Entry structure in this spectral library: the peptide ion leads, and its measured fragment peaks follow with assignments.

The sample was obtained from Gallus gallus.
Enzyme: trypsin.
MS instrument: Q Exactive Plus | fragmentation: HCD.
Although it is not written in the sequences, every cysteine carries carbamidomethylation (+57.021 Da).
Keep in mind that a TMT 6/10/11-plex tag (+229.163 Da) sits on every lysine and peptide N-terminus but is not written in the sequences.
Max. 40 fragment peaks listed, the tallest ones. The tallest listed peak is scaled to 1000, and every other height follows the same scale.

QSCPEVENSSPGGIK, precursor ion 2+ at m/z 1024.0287
113.782;166
113.831;113
113.838;207
138.055;217
176.159;107
230.169;742 (tag ion)
330.235;157 (a1)
358.229;424 (b1)
376.274;702 (y1)
417.269;120 (a2)
445.261;271 (b2)
489.355;122 (y2)
546.378;110 (y3)
577.296;393 (a3)
603.406;119 (y4)
605.292;705 (b3)
700.456;1000 (y5)
787.490;229 (y6)
803.394;105 (a5)
831.383;349 (b5)
833.430;119
874.523;228 (y7)
902.461;144 (a6)
930.449;303 (b6)
931.441;108
1015.021;125 (prec-H2O^2+)
1015.526;509 (prec-NH3^2+)
1059.500;155 (b7)
1117.609;226 (y9)
1173.510;145
1174.547;132
1216.688;116 (y10)
1329.591;115 (b10-H2O)
1347.602;197 (b10)
1348.623;114
1442.753;322 (y12)
1493.713;100
1690.801;124
1889.901;227
1891.973;166
ID confidence: 0.99

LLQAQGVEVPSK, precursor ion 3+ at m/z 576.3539
101.071;77 (imm(Q))
102.055;39 (imm(E))
157.097;93 (int GV)
183.113;30
186.088;24 (int QG)
200.103;52 (int QA)
201.122;36 (int VE-CO)
229.117;48 (int VE)
230.170;174 (tag ion)
280.683;223 (y3^2+)
286.140;26 (int GVE)
292.701;94
315.259;34 (a1)
328.220;78
336.733;74
343.253;93 (b1)
376.275;260 (y1)
392.249;38
420.760;241
456.338;158 (b2)
463.307;318 (y2)
473.362;27
542.348;30 (y3-H2O)
556.402;40 (a3)
559.361;36
560.359;1000 (y3)
584.396;327 (b3)
655.433;191 (b4)
659.428;85 (y4)
672.461;28
755.493;28 (a5)
783.491;188 (b5)
788.467;82 (y5)
823.485;29 (b6-NH3)
840.512;417 (b6)
911.587;31 (a7)
939.579;93 (b7)
978.569;28
979.578;56
1068.623;165 (b8)
ID confidence: 0.99

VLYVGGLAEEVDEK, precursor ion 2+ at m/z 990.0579
110.008;132
175.156;59
176.159;62
188.159;58
230.170;1000 (tag ion)
301.243;449 (a1)
329.238;884 (b1)
376.275;385 (y1)
414.327;89 (a2)
442.322;799 (b2)
505.317;867 (y2)
577.390;141 (a3)
605.384;862 (b3)
620.344;245 (y3)
676.458;88 (a4)
704.453;435 (b4)
719.410;175 (y4)
761.474;169 (b5)
818.494;213 (b6)
848.452;173 (y5)
903.592;68
931.578;176 (b7)
977.493;133 (y6)
981.049;114 (prec-H2O^2+)
1002.616;114 (b8)
1048.531;227 (y7)
1131.667;102 (b9)
1161.619;89 (y8)
1218.638;138 (y9)
1260.698;99 (b10)
1275.661;549 (y10)
1359.771;60 (b11)
1374.728;258 (y11)
1474.794;191 (b12)
1537.788;239 (y12)
1538.812;59
1650.873;212 (y13)
1820.987;93
1821.979;200
1824.002;98
ID confidence: 0.99

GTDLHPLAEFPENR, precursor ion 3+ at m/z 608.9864
110.071;995 (imm(H))
136.076;84
166.061;45
175.119;136 (y1)
183.149;323 (int PL-CO)
211.144;150 (int PL)
230.170;183 (tag ion)
248.181;45
251.150;77 (int LH)
257.170;104
272.135;66 (y2-NH3)
282.181;75 (int PLA)
289.161;169 (y2)
363.212;48
376.275;161
377.208;203 (b5^2+)
411.226;51 (int PLAE)
425.736;54 (b6^2+)
431.283;45
468.279;48
498.230;92 (y4-NH3)
502.261;51
503.266;1000 (b3)
513.334;151
515.256;190 (y4)
616.349;622 (b4)
623.326;45
662.325;203 (y5)
725.411;177 (a5)
751.383;56
753.408;199 (b5)
789.482;58
791.369;120 (y6)
822.428;66
862.404;406 (y7)
905.457;58
923.460;63
975.491;205 (y8)
1059.599;63
1072.539;316 (y9)
ID confidence: 0.99